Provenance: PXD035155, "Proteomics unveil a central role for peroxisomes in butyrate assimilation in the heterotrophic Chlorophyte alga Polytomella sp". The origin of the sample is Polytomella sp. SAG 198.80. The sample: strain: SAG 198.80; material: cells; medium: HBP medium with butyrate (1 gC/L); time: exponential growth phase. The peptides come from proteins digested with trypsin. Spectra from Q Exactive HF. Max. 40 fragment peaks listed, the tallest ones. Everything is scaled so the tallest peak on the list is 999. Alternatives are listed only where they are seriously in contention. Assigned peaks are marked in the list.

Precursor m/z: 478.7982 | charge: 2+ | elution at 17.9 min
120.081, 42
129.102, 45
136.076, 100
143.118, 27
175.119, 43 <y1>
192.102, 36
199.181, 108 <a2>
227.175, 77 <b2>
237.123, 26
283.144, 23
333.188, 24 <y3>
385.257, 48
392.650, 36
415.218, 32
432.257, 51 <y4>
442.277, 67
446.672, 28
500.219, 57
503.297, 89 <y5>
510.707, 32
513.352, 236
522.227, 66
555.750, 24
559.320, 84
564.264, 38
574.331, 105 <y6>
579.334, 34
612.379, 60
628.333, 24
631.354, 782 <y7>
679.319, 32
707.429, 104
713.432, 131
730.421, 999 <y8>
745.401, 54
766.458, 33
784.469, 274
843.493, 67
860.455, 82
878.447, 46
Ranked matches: {"LLVGAAVGTR": "very strong, 99%"}
Molecular formula: C42H77N13O12; Backbone bonds with an ion: 7 of 9; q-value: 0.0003; From protein: Inosine-5'-monophosphate dehydrogenase (PPAR00522_LOCUS1861, A0A7S0UKQ8); Precursor neutral mass: 955.582 Da